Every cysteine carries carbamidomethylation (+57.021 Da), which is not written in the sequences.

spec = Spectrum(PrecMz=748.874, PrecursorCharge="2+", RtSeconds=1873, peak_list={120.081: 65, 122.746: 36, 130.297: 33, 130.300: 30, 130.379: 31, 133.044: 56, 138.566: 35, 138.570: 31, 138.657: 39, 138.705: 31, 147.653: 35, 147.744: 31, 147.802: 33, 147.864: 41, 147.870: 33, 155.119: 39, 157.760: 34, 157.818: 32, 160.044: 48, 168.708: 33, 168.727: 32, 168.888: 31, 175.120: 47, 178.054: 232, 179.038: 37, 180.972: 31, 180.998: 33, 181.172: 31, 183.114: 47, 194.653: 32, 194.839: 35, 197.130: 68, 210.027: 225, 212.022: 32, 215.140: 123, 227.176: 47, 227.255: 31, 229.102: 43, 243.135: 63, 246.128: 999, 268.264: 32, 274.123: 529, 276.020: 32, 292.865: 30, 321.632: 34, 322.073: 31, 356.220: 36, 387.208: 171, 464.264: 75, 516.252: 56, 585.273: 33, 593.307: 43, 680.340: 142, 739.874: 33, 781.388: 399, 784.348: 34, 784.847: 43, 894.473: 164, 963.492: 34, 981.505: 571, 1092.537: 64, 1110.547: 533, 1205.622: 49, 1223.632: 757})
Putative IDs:
1. CILESLTSEFAAR, probability 0.99
Modifications: only the fixed ones | Molecular formula: C64H105N17O22S | Calculated monoisotopic mass: 1495.7341 Da | Backbone bonds with an ion: 9 of 12 | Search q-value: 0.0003 | Protein match: ATP synthase gamma chain (atpG, A0A6G7GQ44) | Protein's organism: Kuenenia stuttgartiensis | Neutral mass: 1495.733 Da | Residues whose order the peaks leave open: C1-I2, F10-A12
Labelled peaks: y1 (175.120), y4 (464.264), y5 (593.307), y6 (680.340), y7 (781.388), y8 (894.473), y9 (981.505), y10 (1110.547), y11 (1223.632), b2 (274.123), b3 (387.208), b4 (516.252), y9-H2O (963.492), y10-H2O (1092.537), y11-H2O (1205.622), b5-H2O (585.273), a1 (133.044), a2 (246.128), precursor-H2O++ (739.874), internal-LT-H2O (197.130), internal-LT (215.140), internal-IL (227.176), internal-LE (243.135), internal-ILE (356.220), immonium F (120.081)

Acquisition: The sample originates from Candidatus Kuenenia stuttgartensis. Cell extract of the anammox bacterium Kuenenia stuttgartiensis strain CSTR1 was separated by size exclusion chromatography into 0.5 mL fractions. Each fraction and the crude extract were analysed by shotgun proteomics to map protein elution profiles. Conditions of this sample: run type: fraction series; strain: CSTR1; material: cell extract; extract: size exclusion fraction F4 (0.5 mL); fraction: F4. The protease used was trypsin. Instrument = Orbitrap Fusion; fragmentation = HCD.